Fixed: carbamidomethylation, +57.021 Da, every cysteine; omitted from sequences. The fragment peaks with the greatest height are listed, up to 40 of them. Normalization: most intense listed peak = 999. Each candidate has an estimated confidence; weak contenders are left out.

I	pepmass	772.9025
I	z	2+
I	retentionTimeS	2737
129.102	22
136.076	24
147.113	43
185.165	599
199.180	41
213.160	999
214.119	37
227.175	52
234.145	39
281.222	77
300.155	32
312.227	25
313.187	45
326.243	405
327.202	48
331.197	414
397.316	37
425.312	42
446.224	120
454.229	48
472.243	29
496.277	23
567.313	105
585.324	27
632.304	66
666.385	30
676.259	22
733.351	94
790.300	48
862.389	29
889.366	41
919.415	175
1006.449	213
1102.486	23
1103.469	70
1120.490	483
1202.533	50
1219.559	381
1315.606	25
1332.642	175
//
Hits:
1. VLIVNSGETWDPSK | 0.99
Precursor error: +1.4 ppm
Share of listed intensity explained: 90%
Backbone bonds with an ion: 12 of 13
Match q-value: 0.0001
Source protein: CRAL-TRIO domain-containing protein (PSYICH_LOCUS7455, A0A9P0GCG0)
Organism: Psylliodes chrysocephalus
Precursor neutral mass: 1543.790 Da
Residues the ladder does not order: V1-L2
Peak annotations: 147.11 is y1, 234.15 is y2, 331.20 is y3, 446.22 is y4, 632.30 is y5, 733.35 is y6, 862.39 is y7, 919.42 is y8, 1006.45 is y9, 1120.49 is y10, 1219.56 is y11, 1332.64 is y12, 213.16 is b2, 326.24 is b3, 425.31 is b4, 129.10 is y1-H2O, 313.19 is y3-H2O, 1102.49 is y10-H2O, 1103.47 is y10-NH3, 1202.53 is y11-NH3, 1315.61 is y12-NH3, 666.39 is b7-NH3, 185.17 is a2, 397.32 is a4, 199.18 is LI-CO internal, 214.12 is VN internal, 227.18 is LI internal, 327.20 is IVN internal

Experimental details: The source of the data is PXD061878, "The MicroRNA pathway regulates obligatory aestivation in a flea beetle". Taxonomy: Psylliodes chrysocephalus. Conditions of this sample: material: whole body, adult females (pool of 4). Cleavage enzyme: trypsin. Instrument: Q Exactive (fragmentation by HCD).